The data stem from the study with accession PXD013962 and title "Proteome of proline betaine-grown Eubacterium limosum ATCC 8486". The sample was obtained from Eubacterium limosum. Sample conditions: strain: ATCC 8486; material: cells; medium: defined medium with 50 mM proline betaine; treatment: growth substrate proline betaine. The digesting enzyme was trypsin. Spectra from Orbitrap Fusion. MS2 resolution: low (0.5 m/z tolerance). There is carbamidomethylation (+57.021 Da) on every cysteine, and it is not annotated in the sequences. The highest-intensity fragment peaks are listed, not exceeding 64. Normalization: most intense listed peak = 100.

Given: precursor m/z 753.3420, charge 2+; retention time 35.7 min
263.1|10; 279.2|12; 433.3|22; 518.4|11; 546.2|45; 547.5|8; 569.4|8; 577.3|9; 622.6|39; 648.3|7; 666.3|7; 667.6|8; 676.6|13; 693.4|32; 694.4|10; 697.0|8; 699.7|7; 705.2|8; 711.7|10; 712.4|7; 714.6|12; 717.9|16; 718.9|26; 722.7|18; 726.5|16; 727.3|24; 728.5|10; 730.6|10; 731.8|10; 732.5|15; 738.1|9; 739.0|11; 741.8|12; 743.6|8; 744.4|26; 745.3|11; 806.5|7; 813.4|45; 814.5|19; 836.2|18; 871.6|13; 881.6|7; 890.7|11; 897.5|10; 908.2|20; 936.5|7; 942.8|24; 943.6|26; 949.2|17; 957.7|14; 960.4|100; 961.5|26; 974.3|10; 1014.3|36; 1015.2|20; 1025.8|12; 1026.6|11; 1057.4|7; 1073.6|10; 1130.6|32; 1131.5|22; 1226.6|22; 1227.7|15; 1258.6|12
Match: DFIGIFGN[+0.9840]DYDTK
Assignment confidence: 0.90
PTMs: deamidation on N8 | Theoretical neutral mass: 1504.6722 Da | Mass error: -1.8 ppm | Bonds covered: 6 of 12 | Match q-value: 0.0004 | Source protein: UDP-glucose 4-epimerase (B2M23_07310, A0AAC9QT07) | Location: 203-215 | Precursor neutral mass: 1504.669 Da | Order not fixed by the main ion series: D1-F2, G7-D11, T12-K13
Peak assignments: {"y8": 960.4, "y7": 813.4, "b5": 546.2, "y11++": 622.6, "b6": 693.4, "y10": 1130.6, "precursor-H2O++": 744.4, "y8 13C": 961.5, "y11-NH3": 1226.6, "b4": 433.3, "y10 13C": 1131.5, "y7 13C": 814.5, "b7-H2O": 732.5, "y11-NH3 13C": 1227.7, "b11": 1258.6, "a5": 518.4, "b6 13C": 694.4, "y9": 1073.6, "b2": 263.1}